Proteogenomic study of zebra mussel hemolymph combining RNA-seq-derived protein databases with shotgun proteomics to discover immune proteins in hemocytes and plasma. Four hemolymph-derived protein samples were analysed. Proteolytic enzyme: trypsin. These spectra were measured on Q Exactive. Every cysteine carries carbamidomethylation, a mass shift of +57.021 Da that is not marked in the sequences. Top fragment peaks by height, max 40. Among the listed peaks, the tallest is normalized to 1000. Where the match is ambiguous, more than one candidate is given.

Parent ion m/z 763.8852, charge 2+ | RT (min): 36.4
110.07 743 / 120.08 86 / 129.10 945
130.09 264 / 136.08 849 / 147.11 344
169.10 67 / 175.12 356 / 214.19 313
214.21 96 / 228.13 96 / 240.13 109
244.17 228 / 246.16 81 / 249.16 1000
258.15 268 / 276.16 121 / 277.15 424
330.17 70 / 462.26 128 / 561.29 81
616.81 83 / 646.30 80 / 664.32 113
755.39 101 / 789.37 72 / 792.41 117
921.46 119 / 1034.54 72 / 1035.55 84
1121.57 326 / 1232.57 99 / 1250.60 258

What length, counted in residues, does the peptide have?
The peptide is 13 residues long.

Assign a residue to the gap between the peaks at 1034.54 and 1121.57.
Subtraction gives 87.03, which matches the residue mass of serine (S) (87.03).

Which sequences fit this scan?
YLESLEKSDSVEK
Match confidence: 99%

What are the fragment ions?
- 147.11: y1
- 276.16: y2
- 462.26: y4
- 664.32: y6
- 792.41: y7
- 921.46: y8
- 1034.54: y9
- 1121.57: y10
- 561.29: y10++
- 1250.60: y11
- 277.15: b2
- 129.10: y1-H2O
- 130.09: y1-NH3
- 258.15: y2-H2O
- 646.30: y6-H2O
- 616.81: y11-H2O++
- 249.16: a2
- 136.08: imm. Y
- 1035.55: y9 isotope

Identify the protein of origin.
protein-tyrosine-phosphatase (DPMN_129970, A0A9D4JXX9), residues 338 to 350.

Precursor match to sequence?
Error +3.1 ppm vs. calculated m/z 763.8829.

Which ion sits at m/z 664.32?
mz=664.32; ion=y6; description=the last 6 residues (SDSVEK), charge 1+

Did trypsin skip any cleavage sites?
The sequence shows 1: after K7.